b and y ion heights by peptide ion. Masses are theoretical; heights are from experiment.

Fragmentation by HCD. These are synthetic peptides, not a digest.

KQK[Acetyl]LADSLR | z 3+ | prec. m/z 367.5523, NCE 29
175.1190(43) y1,
214.1368(22) b3++,
257.1608(8) b2,
288.2030(11) y2,
375.2350(73) y3,
427.2664(100) b3,
490.2620(87) y4,
540.3504(24) b4,
561.2991(54) y5,
611.3875(2) b5,
674.3832(8) y6

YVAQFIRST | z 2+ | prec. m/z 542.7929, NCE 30
120.0655(9) y1,
263.1390(33) b2,
334.1761(6) b3,
363.1987(8) y3,
376.2085(2) y6++,
411.7271(2) y7++,
462.2347(2) b4,
476.2827(11) y4,
623.3511(31) y5,
751.4097(22) y6,
822.4468(100) y7,
921.5153(8) y8

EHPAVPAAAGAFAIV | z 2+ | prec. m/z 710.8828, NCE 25
231.1703(15) y2,
267.1088(6) b2,
302.2074(2) y3,
422.7192(2) b9++,
449.2758(2) y4,
451.2299(19) b10++,
486.7485(51) b11++,
534.2671(10) b5,
560.2827(67) b12++,
595.8013(100) b13++,
652.3433(17) b14++,
702.3569(2) b7,
773.3940(2) b8,
844.4312(3) b9,
887.4985(3) y10,
901.4526(2) b10,
972.4897(15) b11,
1119.5582(4) b12,
1190.5953(18) b13

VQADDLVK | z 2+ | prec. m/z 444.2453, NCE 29
147.1128(14) y1,
228.1343(27) b2,
246.1812(14) y2,
299.1714(2) b3,
359.2653(9) y3,
394.7111(4) y7++,
474.2922(12) y4,
589.3192(12) y5,
642.3093(3) b6,
660.3563(100) y6,
788.4149(25) y7

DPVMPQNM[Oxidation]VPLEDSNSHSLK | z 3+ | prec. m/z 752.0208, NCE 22
213.0870(4) b2,
312.1554(35) b3,
443.1959(22) b4,
613.8042(17) y11++,
663.3384(1) y12++,
772.3948(2) y7,
782.3502(2) b7,
793.8776(2) y14++,
857.9069(1) y15++,
887.4218(3) y8,
906.4332(100) y16++,
929.3856(5) b8,
971.9535(25) y17++,
1016.4644(3) y9,
1021.4877(3) y18++,
1028.4540(7) b9,
1129.5483(2) y10,
1226.6012(17) y11

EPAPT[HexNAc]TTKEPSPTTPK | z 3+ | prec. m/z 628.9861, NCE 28
147.1128(7) y1,
227.1026(3) b2,
244.1656(100) y2,
272.1605(3) y5++,
345.2133(16) y3,
364.2029(17) y7++,
446.2609(2) y4,
543.3137(29) y5,
593.8193(10) y11++,
630.3457(7) y6,
727.3985(64) y7,
794.4092(3) y13++,
856.4411(25) y8,
984.5360(18) y9,
1085.5837(14) y10,
1186.6313(12) y11

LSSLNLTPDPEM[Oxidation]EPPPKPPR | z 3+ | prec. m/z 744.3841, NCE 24
201.1234(5) b2,
288.1554(4) b3,
369.2245(6) y3,
394.7425(9) y7++,
401.2395(2) b4,
515.2824(6) b5,
628.3665(6) b6,
645.8292(35) y11++,
691.4250(2) y6,
703.3427(3) y12++,
729.4141(7) b7,
751.8690(100) y13++,
788.4777(9) y7,
802.3929(55) y14++,
858.9349(15) y15++,
915.9564(20) y16++,
941.4938(1) b9,
972.4984(3) y17++,
1016.0144(6) y18++,
1059.5304(3) y19++,
1290.6511(1) y11,
1502.7308(1) y13